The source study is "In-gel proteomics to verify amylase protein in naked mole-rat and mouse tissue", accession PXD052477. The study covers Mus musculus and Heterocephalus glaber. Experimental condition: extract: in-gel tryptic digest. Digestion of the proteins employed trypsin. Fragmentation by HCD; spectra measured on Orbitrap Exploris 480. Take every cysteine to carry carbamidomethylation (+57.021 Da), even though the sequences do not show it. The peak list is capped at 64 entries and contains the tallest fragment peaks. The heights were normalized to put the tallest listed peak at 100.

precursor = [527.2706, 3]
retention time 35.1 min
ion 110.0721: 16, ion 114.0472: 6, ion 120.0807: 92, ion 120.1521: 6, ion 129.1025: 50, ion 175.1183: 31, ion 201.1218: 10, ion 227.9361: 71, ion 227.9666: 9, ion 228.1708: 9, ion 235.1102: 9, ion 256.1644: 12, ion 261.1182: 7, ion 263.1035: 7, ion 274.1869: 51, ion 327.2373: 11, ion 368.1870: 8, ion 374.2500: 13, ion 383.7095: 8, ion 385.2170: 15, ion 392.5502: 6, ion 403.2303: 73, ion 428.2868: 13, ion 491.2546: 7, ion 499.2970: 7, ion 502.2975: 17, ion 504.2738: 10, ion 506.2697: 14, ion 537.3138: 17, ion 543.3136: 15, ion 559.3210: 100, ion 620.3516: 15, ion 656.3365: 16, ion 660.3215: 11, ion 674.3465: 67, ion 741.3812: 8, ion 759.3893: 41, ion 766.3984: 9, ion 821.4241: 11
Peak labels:
mz,ion
175.1183,y1
274.1869,y2
403.2303,y3
502.2975,y4
559.3210,y5
674.3465,y6
228.1708,b2
327.2373,b3
428.2868,b4
543.3136,b5
759.3893,b7
385.2170,y3-H2O
656.3365,y6-H2O
741.3812,b7-H2O
201.1218,internal VT
263.1035,internal DF
120.0807,immonium F
Ranking: {"VKVTDTDFDGVEVR": "confident, 98%"}
Modified residues: none; Theoretical neutral mass: 1578.7890 Da; Mass error: +0.6 ppm; Bonds covered: 11 of 13; Observed mass: 1578.790 Da